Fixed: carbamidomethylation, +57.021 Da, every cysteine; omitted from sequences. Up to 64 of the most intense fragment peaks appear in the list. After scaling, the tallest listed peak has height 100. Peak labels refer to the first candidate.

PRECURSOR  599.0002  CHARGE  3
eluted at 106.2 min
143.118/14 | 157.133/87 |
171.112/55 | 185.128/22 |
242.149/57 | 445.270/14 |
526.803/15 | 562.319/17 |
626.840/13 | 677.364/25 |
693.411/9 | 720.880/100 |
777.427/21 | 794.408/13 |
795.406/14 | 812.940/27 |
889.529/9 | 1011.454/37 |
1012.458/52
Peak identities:
| m/z | ion |
|---|---|
| 693.411 | y(6) |
| 889.529 | y(8) +PV |
| 445.270 | y(8)++ |
| 526.803 | y(9)++ +Y |
| 562.319 | y(10)++ +A |
| 626.840 | y(11)++ +E |
| 677.364 | y(12)++ +T |
| 720.880 | y(13)++ +S |
| 777.427 | y(14)++ +I |
| 812.940 | y(15)++ +A |
| 171.112 | b(2) +VA |
| 242.149 | b(3) +A |
| 143.118 | a(2) |
| 157.133 | int(AI-CO) |
| 185.128 | int(AI) |
Leading candidate: VAAISTEAYPVPAPRPR (0.99)
Elemental formula: C81H131N23O23
Monoisotopic mass: 1793.9788 Da
Precursor mass error: -0.0 ppm
Intensity explained: 81%
Bond coverage: 9 of 16
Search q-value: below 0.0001
Species: Pseudomonas putida
Order not shown by the fragments: V1-A2, P10-V11, P12-R17

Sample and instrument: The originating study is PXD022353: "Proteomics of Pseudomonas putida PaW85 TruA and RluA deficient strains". Source organism: Pseudomonas putida KT2440. Digestion was done with trypsin. Instrument = LTQ Orbitrap XL.